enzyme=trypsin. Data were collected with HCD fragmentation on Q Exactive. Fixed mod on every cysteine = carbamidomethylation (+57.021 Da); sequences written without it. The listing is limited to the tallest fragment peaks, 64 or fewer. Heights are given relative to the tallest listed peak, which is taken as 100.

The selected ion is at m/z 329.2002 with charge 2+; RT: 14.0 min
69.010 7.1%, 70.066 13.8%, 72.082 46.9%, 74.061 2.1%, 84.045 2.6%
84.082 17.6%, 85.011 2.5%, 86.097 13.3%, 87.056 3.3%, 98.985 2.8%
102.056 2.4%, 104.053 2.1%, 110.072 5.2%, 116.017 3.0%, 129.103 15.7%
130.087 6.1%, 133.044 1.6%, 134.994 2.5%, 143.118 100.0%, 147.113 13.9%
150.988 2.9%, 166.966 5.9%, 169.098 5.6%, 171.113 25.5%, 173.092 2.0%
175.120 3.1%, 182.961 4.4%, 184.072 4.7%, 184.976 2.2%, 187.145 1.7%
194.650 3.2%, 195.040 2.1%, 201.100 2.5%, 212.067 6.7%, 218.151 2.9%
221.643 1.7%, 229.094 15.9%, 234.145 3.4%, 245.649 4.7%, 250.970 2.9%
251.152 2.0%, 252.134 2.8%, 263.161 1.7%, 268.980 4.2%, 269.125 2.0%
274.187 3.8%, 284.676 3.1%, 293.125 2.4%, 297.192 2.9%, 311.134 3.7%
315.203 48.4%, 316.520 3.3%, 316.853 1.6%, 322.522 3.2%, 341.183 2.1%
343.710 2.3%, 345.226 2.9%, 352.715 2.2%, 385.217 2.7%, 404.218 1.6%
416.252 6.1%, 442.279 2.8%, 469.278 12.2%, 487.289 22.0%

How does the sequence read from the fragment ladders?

Taking the precursor at m/z 329.2002 with its charge of 2+, we get a neutral mass of 656.386 Da.

y ladder as read from the C-terminus, with water plus a proton (19.018) as the base:
y1 147.113: +128.095 = K
y2 218.151: +71.038 = A
y3 315.203: +97.052 = P
y4 416.252: +101.049 = T
y5 487.289: +71.037 = A
From the last y ion to the intact peptide (MH+): 170.10 = maybe A + V, or G + L/I; order not shown

Putting the steps together: {170.10}ATPAK. This is not a full sequence.

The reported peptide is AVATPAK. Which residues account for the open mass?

170.10: AV, 170.106 by calculation
The whole peptide comes to 656.386 Da, against 656.386 measured.

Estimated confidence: probable
Fragment annotation:
70.066	Imm-P
72.082	Imm-V
74.061	Imm-T
84.082	Imm-K-NH3
129.103	y1-H2O
130.087	y1-NH3
143.118	a2
147.113	y1
169.098	internal PA
171.113	b2
173.092	internal AT
218.151	y2
284.676	y6-H2O^2+
297.192	y3-H2O
315.203	y3
341.183	internal ATPA
416.252	y4
469.278	y5-H2O
487.289	y5